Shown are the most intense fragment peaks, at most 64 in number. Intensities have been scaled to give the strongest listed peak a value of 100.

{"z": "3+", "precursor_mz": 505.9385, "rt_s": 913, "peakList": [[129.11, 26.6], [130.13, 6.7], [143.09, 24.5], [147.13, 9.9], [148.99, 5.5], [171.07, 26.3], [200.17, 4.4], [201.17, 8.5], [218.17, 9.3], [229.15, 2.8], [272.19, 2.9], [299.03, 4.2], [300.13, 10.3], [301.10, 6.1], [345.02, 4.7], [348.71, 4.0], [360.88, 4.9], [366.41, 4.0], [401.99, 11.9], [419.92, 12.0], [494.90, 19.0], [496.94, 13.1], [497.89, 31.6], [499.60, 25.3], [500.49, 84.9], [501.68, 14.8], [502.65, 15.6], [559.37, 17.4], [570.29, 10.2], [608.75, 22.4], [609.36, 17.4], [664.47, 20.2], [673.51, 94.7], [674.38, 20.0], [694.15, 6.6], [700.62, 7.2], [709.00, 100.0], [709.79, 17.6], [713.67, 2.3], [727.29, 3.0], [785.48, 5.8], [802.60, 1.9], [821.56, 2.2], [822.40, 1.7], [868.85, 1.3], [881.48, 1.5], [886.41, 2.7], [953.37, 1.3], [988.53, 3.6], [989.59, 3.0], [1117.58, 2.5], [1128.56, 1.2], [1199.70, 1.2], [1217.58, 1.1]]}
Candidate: VAEVEGEKVDNKAK (confidence 0.99)
Monoisotopic mass: 1514.7940 Da | Explained intensity: 58% | Bonds covered: 9 of 13 | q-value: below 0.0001 | Protein's organism: Mus musculus | Neutral mass: 1514.794 Da | Order not fixed by the main ion series: G6-E7, V9-K12
Peak labels:
| m/z | ion |
|---|---|
| 129.11 | y1-18 |
| 143.09 | a2 |
| 147.13 | y1 |
| 171.07 | b2 |
| 201.17 | y2-17 |
| 218.17 | y2 |
| 272.19 | a3 |
| 300.13 | b3 |
| 348.71 | b7-18^2+ |
| 401.99 | y7^2+ |
| 494.90 | y9^2+ |
| 559.37 | y10^2+ |
| 608.75 | y11^2+ |
| 664.47 | y12-18^2+ |
| 673.51 | y12^2+ |
| 674.38 | y6 |
| 709.00 | y13^2+ |
| 785.48 | y7-17 |
| 802.60 | y7 |
| 988.53 | y9 |
| 1117.58 | y10 |

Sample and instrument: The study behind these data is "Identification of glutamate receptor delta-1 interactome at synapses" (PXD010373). The sample derives from Mus musculus. The study maps proteins that bind the glutamate receptor delta-1 (GluD1) at developing synapses, to explain how it organises inhibitory synapses. GluD1 was immunoprecipitated from synaptic membrane fractions of postnatal day 15 mouse brains in three independent replicates, each compared with a control pull-down using total rabbit IgG. Sample details: strain: Swiss; material: brain synaptic membrane fraction; time: postnatal day 15; extract: immunoprecipitation, on-bead tryptic digest. Protease for the digest: trypsin. MS/MS on Orbitrap Fusion Lumos, fragmentation by HCD. Fragment tolerance: 0.5 m/z.